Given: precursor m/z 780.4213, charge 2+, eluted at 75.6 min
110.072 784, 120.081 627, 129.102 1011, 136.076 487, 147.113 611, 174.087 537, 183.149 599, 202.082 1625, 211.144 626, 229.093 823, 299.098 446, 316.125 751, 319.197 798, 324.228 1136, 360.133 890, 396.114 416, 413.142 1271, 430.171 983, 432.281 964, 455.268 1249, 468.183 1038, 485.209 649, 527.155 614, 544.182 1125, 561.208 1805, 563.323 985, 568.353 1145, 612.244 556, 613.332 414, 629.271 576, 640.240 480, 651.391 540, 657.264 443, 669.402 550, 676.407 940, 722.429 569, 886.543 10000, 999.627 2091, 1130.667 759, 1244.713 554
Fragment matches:
147.113: y1
319.197: y3
432.281: y4
563.323: y5
676.407: y6
886.543: y8
999.627: y9
1130.667: y10
1244.713: y11
202.082: b2
316.125: b3
430.171: b4
561.208: b5
129.102: y1-H2O
299.098: b3-NH3
413.142: b4-NH3
544.182: b5-NH3
657.264: b6-NH3
174.087: a2
183.149: internal IP-CO
211.144: internal IP
229.093: internal NN
324.228: internal IPI
360.133: internal NNM
455.268: internal MIPI
568.353: internal PILML
669.402: internal PILMLT
Top candidate: NSNNMIPILMLTAK, 0.99
Modified residues: none | Theoretical neutral mass: 1558.8211 Da | Error: +4.4 ppm | Intensity explained: 82% | From protein: DNA-binding dual transcriptional regulator OmpR (VC_2714, Q9KNL8) | Position in protein: 72-85 | Organism: Vibrio cholerae | Neutral mass: 1558.828 Da | Order not fixed by the main ion series: N1-S2, P7-I8, T12-A13

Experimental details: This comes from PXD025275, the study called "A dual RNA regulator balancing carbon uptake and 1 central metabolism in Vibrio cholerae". Sample: Vibrio cholerae O1 biovar El Tor str. N16961. Recorded for this sample: material: cell lysate immunoprecipitate; genotype: wild type with empty vector control; treatment: anti-FLAG pull-down; medium: LB; time: mid-log phase. The proteins were cleaved with trypsin. The measurements used Q Exactive Plus as the mass spectrometer and HCD for fragmentation.